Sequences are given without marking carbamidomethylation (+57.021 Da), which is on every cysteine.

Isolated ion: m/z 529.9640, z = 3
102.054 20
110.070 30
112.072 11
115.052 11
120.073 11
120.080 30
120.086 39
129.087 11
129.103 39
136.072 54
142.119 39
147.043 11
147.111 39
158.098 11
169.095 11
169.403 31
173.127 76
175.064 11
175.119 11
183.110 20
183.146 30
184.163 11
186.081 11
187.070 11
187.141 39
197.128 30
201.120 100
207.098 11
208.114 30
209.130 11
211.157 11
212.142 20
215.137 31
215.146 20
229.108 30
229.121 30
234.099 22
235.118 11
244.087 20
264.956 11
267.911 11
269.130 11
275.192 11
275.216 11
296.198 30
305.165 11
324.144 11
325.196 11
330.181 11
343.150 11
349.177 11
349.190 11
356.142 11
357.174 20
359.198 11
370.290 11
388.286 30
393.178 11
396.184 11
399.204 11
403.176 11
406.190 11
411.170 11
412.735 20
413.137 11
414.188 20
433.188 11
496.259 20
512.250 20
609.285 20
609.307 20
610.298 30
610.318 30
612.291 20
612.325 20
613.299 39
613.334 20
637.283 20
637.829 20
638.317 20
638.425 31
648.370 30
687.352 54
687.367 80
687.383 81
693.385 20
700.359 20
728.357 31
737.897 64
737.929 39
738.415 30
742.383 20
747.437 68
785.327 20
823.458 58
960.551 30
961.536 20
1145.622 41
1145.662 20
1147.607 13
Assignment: ITVENANVVEMIKK
Certainty: 99%
Alternatives: none close
Modified residues: none; Molecular formula: C69H122N18O22S; Error: -0.0 ppm; Bond coverage: 10 of 13; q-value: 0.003; Precursor neutral mass: 1586.870 Da; Residues the ladder does not order: N5-A6, E10-M11, I12-K13
Fragment assignments:
102.054	imm(E)
129.103	y1-H2O
147.111	y1
187.141	a2
197.128	b2-H2O
215.137	b2
296.198	b3-H2O
388.286	y3
610.318	b6-H2O
637.829	y11++
648.370	y5
687.383	y12++
737.897	y13++
742.383	b7
747.437	y6
960.551	y8
1145.622	y10

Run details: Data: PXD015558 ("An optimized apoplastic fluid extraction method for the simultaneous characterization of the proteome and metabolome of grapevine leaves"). The sample analysed here came from Vitis vinifera. The protein sample was treated with trypsin for digestion. Note that the instrument was TripleTOF 6600.